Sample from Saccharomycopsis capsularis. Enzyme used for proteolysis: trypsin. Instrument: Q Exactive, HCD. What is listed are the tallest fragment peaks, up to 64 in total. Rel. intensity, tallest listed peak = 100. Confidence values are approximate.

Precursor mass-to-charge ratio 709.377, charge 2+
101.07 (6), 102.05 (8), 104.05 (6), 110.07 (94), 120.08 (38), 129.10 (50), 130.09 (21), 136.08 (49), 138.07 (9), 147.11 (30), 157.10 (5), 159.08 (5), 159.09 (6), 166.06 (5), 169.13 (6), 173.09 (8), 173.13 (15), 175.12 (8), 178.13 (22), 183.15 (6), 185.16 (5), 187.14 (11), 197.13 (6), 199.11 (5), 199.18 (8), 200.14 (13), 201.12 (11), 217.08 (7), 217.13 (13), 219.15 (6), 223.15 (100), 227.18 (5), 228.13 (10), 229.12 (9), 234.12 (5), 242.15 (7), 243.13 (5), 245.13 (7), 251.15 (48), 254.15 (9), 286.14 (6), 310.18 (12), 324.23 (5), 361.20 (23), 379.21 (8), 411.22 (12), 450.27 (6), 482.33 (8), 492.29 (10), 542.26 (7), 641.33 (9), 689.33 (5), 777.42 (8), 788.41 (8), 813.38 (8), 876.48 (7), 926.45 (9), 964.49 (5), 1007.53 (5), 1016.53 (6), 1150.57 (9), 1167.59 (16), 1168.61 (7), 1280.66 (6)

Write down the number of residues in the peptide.
A total of 12 residues.

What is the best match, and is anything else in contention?
HIQLLGDVMTYK (99%)

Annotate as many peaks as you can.
ion	m/z
a(2)	223.15
H immonium	110.07
y(1)-H2O	129.10
Y immonium	136.08
b(2)	251.15
y(1)	147.11
b(3)-H2O	361.20
y(1)-NH3	130.09
y(10)	1167.59
y(2)	310.18
y(3)	411.22
b(4)	492.29
y(5)	641.33
y(8)	926.45
y(10)-NH3	1150.57
b(7)	777.42
y(7)	813.38
internal LL-CO	199.18
b(3)	379.21
y(4)	542.26
internal IQ	242.15
b(8)	876.48
y(11)	1280.66
Q immonium	101.07
M immonium	104.05
internal LGD	286.14
internal LL	227.18
b(9)	1007.53

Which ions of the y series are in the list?
y1, y2, y3, y4, y5, y7, y8, y10 and y11.

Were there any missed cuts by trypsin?
No missed cleavages.